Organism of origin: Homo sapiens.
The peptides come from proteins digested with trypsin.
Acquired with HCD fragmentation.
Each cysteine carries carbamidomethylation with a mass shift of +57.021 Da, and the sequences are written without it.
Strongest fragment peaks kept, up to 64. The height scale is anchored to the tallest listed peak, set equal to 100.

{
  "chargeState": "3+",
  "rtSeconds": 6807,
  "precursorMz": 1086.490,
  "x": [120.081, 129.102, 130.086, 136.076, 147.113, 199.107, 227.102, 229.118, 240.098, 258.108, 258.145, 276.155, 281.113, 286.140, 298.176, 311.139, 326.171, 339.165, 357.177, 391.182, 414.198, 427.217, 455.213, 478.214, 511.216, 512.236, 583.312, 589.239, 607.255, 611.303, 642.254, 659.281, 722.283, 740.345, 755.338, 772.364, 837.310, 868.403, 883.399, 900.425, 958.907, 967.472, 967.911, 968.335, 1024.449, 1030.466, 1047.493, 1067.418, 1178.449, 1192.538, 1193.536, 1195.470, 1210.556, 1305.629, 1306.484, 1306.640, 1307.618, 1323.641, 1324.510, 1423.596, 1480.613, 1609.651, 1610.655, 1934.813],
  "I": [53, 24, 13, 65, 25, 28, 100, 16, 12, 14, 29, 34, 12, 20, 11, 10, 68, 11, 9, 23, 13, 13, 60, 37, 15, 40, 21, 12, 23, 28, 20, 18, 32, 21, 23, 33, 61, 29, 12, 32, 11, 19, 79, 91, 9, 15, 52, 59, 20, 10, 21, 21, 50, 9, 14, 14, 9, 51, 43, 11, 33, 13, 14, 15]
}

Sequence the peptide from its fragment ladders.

The precursor is at m/z 1086.490, its charge is 3+, and its neutral mass is 3256.448 Da.

y series, reading in from the C-terminus, initial value water plus a proton (19.018):
y1 147.113: +128.095 = K
y2 276.155: +129.042 = E
y3 391.182: +115.027 = D
y4 478.214: +87.032 = S
y5 607.255: +129.041 = E
y6 722.283: +115.028 = D
y7 837.310: +115.027 = D
y9 1067.418: +230.108 = a gap, perhaps E + T, or M + V
y10 1195.470: +128.052 = Q
y11 1324.510: +129.040 = E
y12 1423.596: +99.086 = V
y13 1480.613: +57.017 = G
y14 1609.651: +129.038 = E
y ion 1934.813: +325.162 = an unassigned stretch
Step from the final y ion to the whole peptide (MH+): 1322.64 = an unassigned stretch

The b ions, taken from the N-terminus, build up from a proton (1.007):
b ion 286.140: +285.133 = a gap, perhaps E + R, or V + W
b ion 414.198: +128.058 = Q
b ion 659.281: +245.083 = a gap, perhaps M + N
b ion 772.364: +113.083 = L/I
b ion 900.425: +128.061 = Q
b ion 1047.493: +147.068 = F
b ion 1210.556: +163.063 = Y
b ion 1323.641: +113.085 = L/I

Partial sequence: {285.133}Q{245.083}LQFYL{325.162}EGVEQ{230.108}DDESDEK. L is written for L/I.

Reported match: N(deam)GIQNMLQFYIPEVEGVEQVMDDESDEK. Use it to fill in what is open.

285.133: N(deam)GI, 285.132 by calculation
245.083: NM, 245.083 by calculation
325.162: PEV, 325.164 by calculation
230.108: VM, 230.109 by calculation
Its calculated mass is 3256.443 Da, and the precursor gives 3256.448.

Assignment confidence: 0.98
Assignments:
m/z 147.11: y1 +K
m/z 276.16: y2 +E
m/z 391.18: y3 +D
m/z 478.21: y4 +S
m/z 607.26: y5 +E
m/z 722.28: y6 +D
m/z 837.31: y7 +D
m/z 1067.42: y9 +VM
m/z 1195.47: y10 +Q
m/z 1324.51: y11 +E
m/z 1423.60: y12 +V
m/z 1480.61: y13 +G
m/z 1609.65: y14 +E
m/z 1934.81: y17 +PEV
m/z 967.91: y17(2+)
m/z 1024.45: y18(2+) +I
m/z 286.14: b3 +N(deam)GI
m/z 414.20: b4 +Q
m/z 659.28: b6 +NM
m/z 772.36: b7 +L
m/z 900.43: b8 +Q
m/z 1047.49: b9 +F
m/z 1210.56: b10 +Y
m/z 1323.64: b11 +I
m/z 129.10: y1-H2O
m/z 130.09: y1-NH3
m/z 1178.45: y10-NH3
m/z 958.91: y17-H2O(2+)
m/z 511.22: b5-NH3
m/z 642.25: b6-NH3
m/z 755.34: b7-NH3
m/z 883.40: b8-NH3
m/z 1030.47: b9-NH3
m/z 1192.54: b10-H2O
m/z 1193.54: b10-NH3
m/z 1305.63: b11-H2O
m/z 258.15: a3
m/z 199.11: internal PE-CO
m/z 227.10: internal PE
m/z 229.12: internal EV
m/z 240.10: internal EQ-H2O
m/z 258.11: internal EQ
m/z 311.14: internal FY
m/z 326.17: internal PEV
m/z 339.17: internal VEQ-H2O
m/z 357.18: internal VEQ
m/z 455.21: internal PEVE
m/z 512.24: internal PEVEG
m/z 611.30: internal PEVEGV
m/z 120.08: immonium F
m/z 136.08: immonium Y
m/z 1306.64: b11-H2O iso1
m/z 1610.66: y14 iso1